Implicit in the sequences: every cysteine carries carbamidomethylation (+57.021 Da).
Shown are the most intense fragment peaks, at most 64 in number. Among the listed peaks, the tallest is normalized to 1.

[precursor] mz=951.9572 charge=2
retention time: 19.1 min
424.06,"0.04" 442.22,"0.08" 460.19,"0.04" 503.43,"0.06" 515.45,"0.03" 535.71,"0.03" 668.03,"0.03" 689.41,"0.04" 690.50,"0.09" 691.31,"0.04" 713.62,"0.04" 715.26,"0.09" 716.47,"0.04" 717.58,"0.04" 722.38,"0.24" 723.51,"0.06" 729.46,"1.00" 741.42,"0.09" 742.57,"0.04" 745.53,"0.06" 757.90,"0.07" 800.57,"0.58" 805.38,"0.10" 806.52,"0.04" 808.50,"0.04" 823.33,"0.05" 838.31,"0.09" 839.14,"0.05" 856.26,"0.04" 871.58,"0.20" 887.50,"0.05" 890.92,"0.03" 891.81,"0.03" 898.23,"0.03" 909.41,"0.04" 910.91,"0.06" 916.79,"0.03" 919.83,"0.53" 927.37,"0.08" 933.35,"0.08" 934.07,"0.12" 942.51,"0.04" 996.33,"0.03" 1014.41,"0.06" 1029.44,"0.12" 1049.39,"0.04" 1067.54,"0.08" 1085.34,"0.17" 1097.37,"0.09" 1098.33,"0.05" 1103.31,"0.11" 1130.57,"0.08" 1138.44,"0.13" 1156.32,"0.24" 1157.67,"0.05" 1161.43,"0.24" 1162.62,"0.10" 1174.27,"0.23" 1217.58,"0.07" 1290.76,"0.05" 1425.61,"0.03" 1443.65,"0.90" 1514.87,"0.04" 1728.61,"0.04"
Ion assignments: b5-H2O (442.22), b5 (460.19), y4 (503.43), y10 2+ (515.45), y14 2+ (722.38), y6 (729.46), y15 2+ (757.90), y7 (800.57), y16 2+ (808.50), b9-H2O (856.26), y8 (871.58), y18 2+ (887.50), b10-H2O (927.37), b11-H2O (1014.41), y10 (1029.44), b12-H2O (1085.34), b12 (1103.31), y11 (1130.57), b13-H2O (1156.32), b13 (1174.27), y12 (1217.58), y14-H2O (1425.61), y14 (1443.65), y15 (1514.87), b18 (1728.61)
Peptide call: ESATAPESTASAAPESQLR
Certainty: very strong, 99%
Mods: none | Calculated monoisotopic mass: 1901.8967 Da | Precursor error: +1.7 ppm | Matched intensity: 61% | Bonds covered: 12 of 18 | Protein match: Electron transport complex subunit RsxB (rsxB_6, A0A1F2PDL9) | Residues: 131-149 | Protein's organism: Acetobacterium wieringae | Precursor neutral mass: 1901.900 Da | Residues whose order the peaks leave open: S2-A3, P6-E7, A10-S11, P14-E15, S16-L18

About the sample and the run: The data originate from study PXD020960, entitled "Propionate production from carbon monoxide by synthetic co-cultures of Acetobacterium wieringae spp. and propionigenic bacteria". Organisms in this study: Acetobacterium wieringae and Anaerotignum neopropionicum DSM 3847. Sample details: strain: Acetobacterium wieringae strain JM + Anaerotignum neopropionicum DSM 3847; material: cell pellet; treatment: carbon monoxide with 20 mM acetate; medium: basal medium with 1 mM formate, 0.1 g/L yeast extract, 20 mM acetate, CO/N2/CO2 (50:30:20) headspace; time: day 15; extract: SDS lysate, in-gel trypsin digest; fraction: gel slice 3. Digestion of the proteins employed trypsin. Fragmentation was carried out by CID, with LTQ Orbitrap as the instrument. Low-resolution MS/MS; allow 0.5 m/z on fragment masses.